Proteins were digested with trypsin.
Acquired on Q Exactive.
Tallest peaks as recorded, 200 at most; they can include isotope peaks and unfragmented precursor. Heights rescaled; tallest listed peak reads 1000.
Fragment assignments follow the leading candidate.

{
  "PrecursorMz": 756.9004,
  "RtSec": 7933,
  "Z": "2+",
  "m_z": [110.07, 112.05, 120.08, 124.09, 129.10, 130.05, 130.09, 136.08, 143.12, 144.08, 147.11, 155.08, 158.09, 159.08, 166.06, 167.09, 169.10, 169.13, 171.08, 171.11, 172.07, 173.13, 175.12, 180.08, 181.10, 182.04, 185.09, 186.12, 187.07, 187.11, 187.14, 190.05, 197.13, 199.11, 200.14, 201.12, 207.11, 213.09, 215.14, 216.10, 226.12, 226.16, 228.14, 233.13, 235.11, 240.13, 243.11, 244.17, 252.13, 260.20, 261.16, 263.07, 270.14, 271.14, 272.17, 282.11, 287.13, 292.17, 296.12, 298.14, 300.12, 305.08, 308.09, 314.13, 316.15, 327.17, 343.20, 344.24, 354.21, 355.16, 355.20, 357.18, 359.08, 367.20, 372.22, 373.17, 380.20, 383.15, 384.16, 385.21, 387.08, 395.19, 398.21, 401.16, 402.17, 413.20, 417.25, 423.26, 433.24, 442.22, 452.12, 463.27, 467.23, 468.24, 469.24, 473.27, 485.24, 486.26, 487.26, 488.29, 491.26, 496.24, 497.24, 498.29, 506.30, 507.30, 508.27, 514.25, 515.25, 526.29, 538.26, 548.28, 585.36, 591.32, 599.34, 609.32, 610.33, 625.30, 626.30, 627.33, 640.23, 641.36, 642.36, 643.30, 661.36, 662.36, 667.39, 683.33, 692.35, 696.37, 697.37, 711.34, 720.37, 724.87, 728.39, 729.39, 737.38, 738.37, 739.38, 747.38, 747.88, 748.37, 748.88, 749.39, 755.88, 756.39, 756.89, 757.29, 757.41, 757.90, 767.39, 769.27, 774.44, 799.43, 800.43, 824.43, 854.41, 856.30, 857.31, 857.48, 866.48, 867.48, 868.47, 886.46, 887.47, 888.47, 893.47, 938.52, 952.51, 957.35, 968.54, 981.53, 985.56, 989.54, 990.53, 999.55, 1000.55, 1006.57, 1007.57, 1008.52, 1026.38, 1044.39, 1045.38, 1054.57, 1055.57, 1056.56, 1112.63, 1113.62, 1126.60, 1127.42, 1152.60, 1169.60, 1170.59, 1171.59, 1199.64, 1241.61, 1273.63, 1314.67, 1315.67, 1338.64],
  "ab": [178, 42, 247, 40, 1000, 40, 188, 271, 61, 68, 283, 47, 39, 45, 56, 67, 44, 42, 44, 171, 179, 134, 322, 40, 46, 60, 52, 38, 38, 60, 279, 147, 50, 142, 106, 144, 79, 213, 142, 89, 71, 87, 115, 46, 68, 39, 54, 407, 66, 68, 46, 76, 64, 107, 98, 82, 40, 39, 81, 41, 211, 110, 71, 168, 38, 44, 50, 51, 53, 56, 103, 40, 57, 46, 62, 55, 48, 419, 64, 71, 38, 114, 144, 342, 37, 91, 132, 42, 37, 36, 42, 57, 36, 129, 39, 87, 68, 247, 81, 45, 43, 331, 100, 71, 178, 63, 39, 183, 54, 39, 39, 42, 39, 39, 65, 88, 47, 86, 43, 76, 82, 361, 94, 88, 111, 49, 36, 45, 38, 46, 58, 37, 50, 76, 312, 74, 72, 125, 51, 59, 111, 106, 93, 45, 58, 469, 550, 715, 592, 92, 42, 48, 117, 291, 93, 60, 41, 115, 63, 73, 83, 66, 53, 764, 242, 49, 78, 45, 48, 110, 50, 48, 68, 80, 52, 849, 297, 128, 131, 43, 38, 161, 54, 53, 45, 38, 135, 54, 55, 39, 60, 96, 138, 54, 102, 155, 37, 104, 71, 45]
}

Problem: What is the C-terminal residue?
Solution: Lysine, written K.

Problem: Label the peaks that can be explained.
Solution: y1 at 147.11 | y2 at 244.17 | y3 at 372.22 | y4 at 473.27 | y6 at 641.36 | y7 at 728.39 | y8 at 799.43 | y9 at 886.46 | y10 at 999.55 | y11 at 1112.63 | y13 at 1314.67 | b2 at 199.11 | b3 at 314.13 | b4 at 401.16 | b5 at 514.25 | b6 at 627.33 | y1-H2O at 129.10 | y1-NH3 at 130.09 | y2-H2O at 226.16 | y3-H2O at 354.21 | y3-NH3 at 355.20 | y10-H2O at 981.53 | y14-H2O^2+ at 697.37 | b2-H2O at 181.10 | b3-H2O at 296.12 | b4-H2O at 383.15 | b5-H2O at 496.24 | b6-H2O at 609.32 | b8-H2O at 767.39 | a2 at 171.11 | a4 at 373.17 | a5 at 486.26 | a6 at 599.34 | parent-H2O^2+ at 747.88 | int. SA at 159.08 | int. PA at 169.10 | int. SI-CO at 173.13 | int. SP at 185.09 | int. SI at 201.12 | int. PD at 213.09 | int. QP at 226.12 | int. PAT-H2O at 252.13 | int. PAT at 270.14 | int. PDS-H2O at 282.11 | int. DSI-H2O at 298.14 | int. PDS at 300.12 | int. DSI at 316.15 | int. TQP at 327.17 | int. SPAT at 357.18 | int. PATQ at 398.21 | int. PDSI at 413.20 | int. PDSIL at 526.29 | b4-H2O iso1 at 384.16 | b4 iso1 at 402.17 | a5 iso1 at 487.26 | b5-H2O iso1 at 497.24 | b5 iso1 at 515.25 | b6-H2O iso1 at 610.33 | y6 iso1 at 642.36 | y8 iso1 at 800.43 | y9 iso1 at 887.47 | y9 iso2 at 888.47 | y10 iso1 at 1000.55 | y11 iso1 at 1113.62 | y13 iso1 at 1315.67

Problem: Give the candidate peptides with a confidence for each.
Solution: TPDSILSASPATQPK
Estimated confidence: very high, 99%
Could also be: none

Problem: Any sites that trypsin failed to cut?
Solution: No missed cleavages.

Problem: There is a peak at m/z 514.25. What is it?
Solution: m/z 514.25 is labelled b5, which refers to the first 5 residues (TPDSI), charge 1+.